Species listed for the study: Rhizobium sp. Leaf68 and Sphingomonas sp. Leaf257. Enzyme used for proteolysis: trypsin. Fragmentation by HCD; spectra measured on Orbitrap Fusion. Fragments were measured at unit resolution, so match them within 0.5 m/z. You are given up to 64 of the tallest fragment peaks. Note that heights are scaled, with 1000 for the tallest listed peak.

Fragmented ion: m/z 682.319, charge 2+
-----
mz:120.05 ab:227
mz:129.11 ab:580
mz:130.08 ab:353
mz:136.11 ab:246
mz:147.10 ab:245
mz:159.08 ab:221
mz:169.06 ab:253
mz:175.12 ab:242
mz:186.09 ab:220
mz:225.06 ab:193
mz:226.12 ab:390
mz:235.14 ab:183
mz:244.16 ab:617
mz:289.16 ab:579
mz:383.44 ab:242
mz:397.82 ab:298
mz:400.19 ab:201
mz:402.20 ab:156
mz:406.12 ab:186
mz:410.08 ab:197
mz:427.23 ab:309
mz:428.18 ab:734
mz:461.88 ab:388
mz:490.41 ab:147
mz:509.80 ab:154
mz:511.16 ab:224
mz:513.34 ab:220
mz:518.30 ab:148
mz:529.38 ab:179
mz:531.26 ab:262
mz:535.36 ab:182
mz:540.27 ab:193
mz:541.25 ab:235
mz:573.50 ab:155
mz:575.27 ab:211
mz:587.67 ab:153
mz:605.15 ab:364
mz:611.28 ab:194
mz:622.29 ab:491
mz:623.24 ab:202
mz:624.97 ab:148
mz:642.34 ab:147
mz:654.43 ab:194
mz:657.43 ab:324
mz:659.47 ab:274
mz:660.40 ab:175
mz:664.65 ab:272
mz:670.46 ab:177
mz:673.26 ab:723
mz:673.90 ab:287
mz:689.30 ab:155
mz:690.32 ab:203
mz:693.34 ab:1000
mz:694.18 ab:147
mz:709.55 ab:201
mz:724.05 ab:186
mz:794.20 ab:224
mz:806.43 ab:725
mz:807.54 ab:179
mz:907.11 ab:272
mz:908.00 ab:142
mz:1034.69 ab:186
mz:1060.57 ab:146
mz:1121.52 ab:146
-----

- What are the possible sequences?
  QNSDLLASMDNR (prob. 99%)

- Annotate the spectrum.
  y1 +R = 175.12, y2 +N = 289.16, y4 +MD = 535.36, y5 +S = 622.29, y6 +A = 693.34, y7 +L = 806.43, y10 +SDL = 1121.52, b2-H2O = 225.06, b2-NH3 = 226.12, b4-H2O = 427.23, b4-NH3 = 428.18, b5-H2O = 540.27, b5-NH3 = 541.25, b6-NH3 = 654.43, precursor-H2O(2+) = 673.26, y5 isotope = 623.24, y6 isotope = 694.18, y7 isotope = 807.54

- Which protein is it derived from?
  DUF3422 family protein (HLV41_18945, A0A7Y7QYJ4, Sphingomonas sanguinis), residues 348 to 359 (not unique: other genes encoding it, 1).

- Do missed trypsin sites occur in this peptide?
  Missed cleavages: none.

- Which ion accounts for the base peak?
  The peak at m/z 693.34 comes from y6, that is, the last 6 residues (ASMDNR), charge 1+.

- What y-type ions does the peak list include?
  y1, y2, y4, y5, y6, y7 and y10.